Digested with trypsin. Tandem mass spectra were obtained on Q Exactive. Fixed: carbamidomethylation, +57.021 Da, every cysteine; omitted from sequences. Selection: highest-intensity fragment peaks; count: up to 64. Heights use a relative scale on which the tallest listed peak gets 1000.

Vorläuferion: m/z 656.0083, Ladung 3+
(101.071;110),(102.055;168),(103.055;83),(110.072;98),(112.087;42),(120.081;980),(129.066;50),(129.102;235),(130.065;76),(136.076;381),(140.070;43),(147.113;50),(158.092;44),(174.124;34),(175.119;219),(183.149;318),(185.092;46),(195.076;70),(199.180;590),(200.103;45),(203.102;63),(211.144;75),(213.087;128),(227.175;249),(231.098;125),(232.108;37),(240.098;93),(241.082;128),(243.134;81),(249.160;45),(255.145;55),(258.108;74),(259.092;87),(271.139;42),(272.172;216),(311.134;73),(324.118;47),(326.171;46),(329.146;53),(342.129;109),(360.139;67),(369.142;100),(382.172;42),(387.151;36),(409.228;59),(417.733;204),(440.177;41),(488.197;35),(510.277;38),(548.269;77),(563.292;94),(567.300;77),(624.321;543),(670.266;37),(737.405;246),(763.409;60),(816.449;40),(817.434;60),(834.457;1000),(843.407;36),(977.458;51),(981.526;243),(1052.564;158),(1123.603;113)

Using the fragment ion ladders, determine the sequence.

The neutral mass of the precursor (m/z 656.0083, 3+) is 1965.003 Da.

Stepping through the y ions from the C-terminus, beginning from water plus a proton (19.018):
y1 175.119: +156.101 = R
y2 272.172: +97.053 = P
y3 409.228: +137.056 = H
y4 510.277: +101.049 = T
y5 567.300: +57.023 = G
y6 624.321: +57.021 = G
y7 737.405: +113.084 = L/I
y8 834.457: +97.052 = P
y9 981.526: +147.069 = F
y10 1052.564: +71.038 = A
y11 1123.603: +71.039 = A
Delta (MH+ - last y): 842.41 = an unresolved gap

In the b series, reading runs from the N-terminus and begins at a proton (1.007):
b2 227.175: +226.168 = perhaps L/I + L/I
b? 843.407: +616.232 = an unresolved gap

The steps fix (226.168 Da)(616.232 Da)AAFPLGGTHPR, where a mass stands for residues that they leave open. L stands for leucine or isoleucine, which have the same mass.

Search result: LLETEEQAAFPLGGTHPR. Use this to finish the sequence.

LL accounts for the 226.168 gap (calc. 226.168).
ETEEQ accounts for the 616.232 gap (calc. 616.234).
Total: 1964.996 Da calculated, 1965.003 Da from the precursor.

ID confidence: 0.99
Explained peaks: Imm-Q at 101.071 | Imm-E at 102.055 | Imm-H at 110.072 | Imm-R-NH3 at 112.087 | Imm-F at 120.081 | y(1)-NH3 at 158.092 | y(1) at 175.119 | internal-PL-CO at 183.149 | a(2) at 199.180 | internal-QA at 200.103 | internal-ET-CO at 203.102 | internal-PL at 211.144 | internal-ET-H2O at 213.087 | b(2) at 227.175 | internal-ET at 231.098 | internal-EQ-H2O at 240.098 | internal-EE-H2O at 241.082 | internal-LE at 243.134 | y(2)-NH3 at 255.145 | internal-EQ at 258.108 | internal-EE at 259.092 | internal-QAA at 271.139 | y(2) at 272.172 | internal-EQA-H2O at 311.134 | internal-EQA at 329.146 | internal-ETE-H2O at 342.129 | internal-ETE at 360.139 | internal-EEQ-H2O at 369.142 | internal-EEQ at 387.151 | y(3) at 409.228 | y(8)²⁺ at 417.733 | internal-TEEQ at 488.197 | y(4) at 510.277 | internal-PLGGTH at 563.292 | y(5) at 567.300 | y(6) at 624.321 | y(7) at 737.405 | y(8)-H2O at 816.449 | y(8)-NH3 at 817.434 | y(8) at 834.457 | b(7) at 843.407 | y(9) at 981.526 | y(10) at 1052.564 | y(11) at 1123.603